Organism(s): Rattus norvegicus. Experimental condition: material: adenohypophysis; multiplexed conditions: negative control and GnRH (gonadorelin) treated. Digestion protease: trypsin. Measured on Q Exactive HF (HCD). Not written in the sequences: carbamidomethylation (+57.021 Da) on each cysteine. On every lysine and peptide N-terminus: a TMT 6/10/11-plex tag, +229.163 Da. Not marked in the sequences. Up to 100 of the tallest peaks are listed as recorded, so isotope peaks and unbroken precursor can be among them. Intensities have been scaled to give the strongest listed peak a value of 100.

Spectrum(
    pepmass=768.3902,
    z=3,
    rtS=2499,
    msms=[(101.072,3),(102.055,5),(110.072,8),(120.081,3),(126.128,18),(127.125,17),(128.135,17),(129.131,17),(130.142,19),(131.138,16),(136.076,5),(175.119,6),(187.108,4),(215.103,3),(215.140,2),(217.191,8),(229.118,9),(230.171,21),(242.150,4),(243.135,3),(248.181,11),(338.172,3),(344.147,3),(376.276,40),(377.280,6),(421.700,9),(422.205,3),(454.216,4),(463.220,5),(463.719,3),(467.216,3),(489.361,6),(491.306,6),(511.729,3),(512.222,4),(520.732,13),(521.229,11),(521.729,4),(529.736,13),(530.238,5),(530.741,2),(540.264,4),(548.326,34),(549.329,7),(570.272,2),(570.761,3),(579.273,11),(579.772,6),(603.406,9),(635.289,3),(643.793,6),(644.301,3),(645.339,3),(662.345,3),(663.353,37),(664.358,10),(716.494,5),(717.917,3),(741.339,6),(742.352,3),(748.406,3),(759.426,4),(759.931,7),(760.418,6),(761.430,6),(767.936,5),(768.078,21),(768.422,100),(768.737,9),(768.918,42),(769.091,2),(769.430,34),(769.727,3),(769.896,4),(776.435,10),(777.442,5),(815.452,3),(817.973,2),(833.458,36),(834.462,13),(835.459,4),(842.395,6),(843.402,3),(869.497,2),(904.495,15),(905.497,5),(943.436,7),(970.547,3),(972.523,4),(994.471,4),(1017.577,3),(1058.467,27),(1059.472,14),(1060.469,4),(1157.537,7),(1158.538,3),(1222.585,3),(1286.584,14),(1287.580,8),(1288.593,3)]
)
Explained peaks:
102.055 → Imm-E
126.128 → tag reporter
127.125 → tag reporter
128.135 → tag reporter
129.131 → tag reporter
130.142 → tag reporter
131.138 → tag reporter
136.076 → Imm-Y
187.108 → internal-DV-CO
215.103 → internal-DV
215.140 → internal-EL-CO
229.118 → internal-VE
230.171 → whole tag
242.150 → internal-LAG
243.135 → internal-EL
344.147 → internal-DVE
376.276 → y1
377.280 → y1 isotope
491.306 → y2
540.264 → b2
548.326 → y3
549.329 → y3 isotope
645.339 → y4-H2O
663.353 → y4
664.358 → y4 isotope
741.339 → b4
776.435 → y5
777.442 → y5 isotope
815.452 → y6-H2O
833.458 → y6
834.462 → y6 isotope
835.459 → y6 2nd isotope
842.395 → b5
843.402 → b5 isotope
904.495 → y7
905.497 → y7 isotope
943.436 → b6
994.471 → b7-CH4SO
1017.577 → y8
1058.467 → b7
1059.472 → b7 isotope
1060.469 → b7 2nd isotope
1157.537 → b8
1158.538 → b8 isotope
1222.585 → b9-CH4SO
1286.584 → b9
1287.580 → b9 isotope
1288.593 → b9 2nd isotope
Sequence: YM(ox)SNTTDVELAGLDGDK (very high, 99%)
Mods: oxidation on M2 | Formula: C92[13C]8H161N21[15N]2O36S | Theoretical neutral mass: 2302.1404 Da | Explained intensity: 53% | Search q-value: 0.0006 | Organism: Rattus norvegicus | Precursor neutral mass: 2302.149 Da | Specificity: one end was not made by the enzyme | Order not shown by the fragments: Y1-M2, S3-N4